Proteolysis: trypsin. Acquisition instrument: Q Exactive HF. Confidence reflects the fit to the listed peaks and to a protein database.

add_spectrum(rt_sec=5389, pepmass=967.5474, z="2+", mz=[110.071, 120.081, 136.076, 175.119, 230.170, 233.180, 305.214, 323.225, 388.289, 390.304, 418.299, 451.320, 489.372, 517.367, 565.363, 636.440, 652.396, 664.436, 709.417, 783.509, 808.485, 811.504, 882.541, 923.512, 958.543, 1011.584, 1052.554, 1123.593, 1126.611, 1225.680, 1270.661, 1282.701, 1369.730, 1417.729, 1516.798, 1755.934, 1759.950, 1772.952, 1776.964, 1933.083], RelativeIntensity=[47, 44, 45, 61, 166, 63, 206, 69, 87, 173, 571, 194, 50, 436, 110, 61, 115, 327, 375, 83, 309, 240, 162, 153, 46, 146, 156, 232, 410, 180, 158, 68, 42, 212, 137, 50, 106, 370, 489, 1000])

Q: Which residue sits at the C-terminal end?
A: Residue: lysine (K).

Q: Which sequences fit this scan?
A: (tmtpro)-LVFFAEDVGSNK(tmtpro)
Estimated confidence: 99%

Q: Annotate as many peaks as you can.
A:
451.320  y(1)
565.363  y(2)
652.396  y(3)
709.417  y(4)
808.485  y(5)
923.512  y(6)
1052.554  y(7)
1123.593  y(8)
1270.661  y(9)
1417.729  y(10)
1516.798  y(11)
418.299  b(1)
517.367  b(2)
664.436  b(3)
811.504  b(4)
882.541  b(5)
1011.584  b(6)
1126.611  b(7)
1225.680  b(8)
1282.701  b(9)
1369.730  b(10)
390.304  a(1)
489.372  a(2)
636.440  a(3)
783.509  a(4)
958.543  precursor-H2O++
120.081  F immonium
305.214  whole tag

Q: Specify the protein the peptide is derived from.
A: Amyloid-beta precursor protein (App, P08592), residues 688 to 699.